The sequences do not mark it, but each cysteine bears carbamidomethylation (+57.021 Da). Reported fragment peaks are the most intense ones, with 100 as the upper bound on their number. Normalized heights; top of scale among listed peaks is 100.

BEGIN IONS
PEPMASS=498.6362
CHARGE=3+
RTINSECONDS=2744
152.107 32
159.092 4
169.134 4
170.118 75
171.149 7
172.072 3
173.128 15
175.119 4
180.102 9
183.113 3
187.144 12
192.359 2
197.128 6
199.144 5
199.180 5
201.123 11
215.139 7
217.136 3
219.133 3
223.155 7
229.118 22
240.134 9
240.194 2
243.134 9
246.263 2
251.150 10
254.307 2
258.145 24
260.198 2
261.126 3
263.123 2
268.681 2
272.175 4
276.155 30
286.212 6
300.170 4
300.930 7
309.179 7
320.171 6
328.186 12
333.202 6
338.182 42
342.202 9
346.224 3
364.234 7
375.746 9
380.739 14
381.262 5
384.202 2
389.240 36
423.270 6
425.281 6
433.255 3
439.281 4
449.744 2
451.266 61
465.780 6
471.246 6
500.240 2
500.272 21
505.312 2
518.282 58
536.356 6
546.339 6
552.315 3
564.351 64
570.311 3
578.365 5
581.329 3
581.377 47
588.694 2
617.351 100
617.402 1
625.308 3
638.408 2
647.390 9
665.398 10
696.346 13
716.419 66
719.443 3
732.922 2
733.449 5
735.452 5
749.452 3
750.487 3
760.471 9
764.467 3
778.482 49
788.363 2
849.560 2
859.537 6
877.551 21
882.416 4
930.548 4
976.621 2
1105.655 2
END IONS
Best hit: SIHILK(+86.04)VVEIEK
Chance of being right: 0.85
Modifications: hydroxyisobutyrylation on K6 | Bond coverage: 9 of 11
Peak identities:
  276.155 y2
  389.240 y3
  518.282 y4
  617.351 y5
  309.179 y5^2+
  716.419 y6
  930.548 y7
  465.780 y7^2+
  647.390 y10^2+
  201.123 b2
  338.182 b3
  451.266 b4
  564.351 b5
  778.482 b6
  877.551 b7
  439.281 b7^2+
  976.621 b8
  1105.655 b9
  258.145 y2-H2O
  500.272 y4-H2O
  300.170 y5-H2O^2+
  183.113 b2-H2O
  320.171 b3-H2O
  433.255 b4-H2O
  546.339 b5-H2O
  760.471 b6-H2O
  380.739 b6-H2O^2+
  859.537 b7-H2O
  665.398 b11-H2O^2+
  173.128 a2
  423.270 a4
  536.356 a5
  750.487 a6
  849.560 a7
  171.149 internal VV-CO
  199.144 internal VV
  215.139 internal EI-CO
  223.155 internal IH-CO
  229.118 internal VE
  243.134 internal EI
  251.150 internal IH
  328.186 internal VVE
  342.202 internal VEI
  364.234 internal IHI
  471.246 internal VEIE
  578.365 internal HILK(+86.04)

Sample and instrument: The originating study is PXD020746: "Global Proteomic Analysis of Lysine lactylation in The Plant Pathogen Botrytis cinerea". The sample: organism: Botrytis cinerea; strain: B05.10; material: mycelium; genotype: wild type; medium: YEPD; extract: anti-lactyllysine enriched tryptic peptides. Proteins were digested with trypsin. Mass spectrometer Q Exactive HF, fragmentation HCD.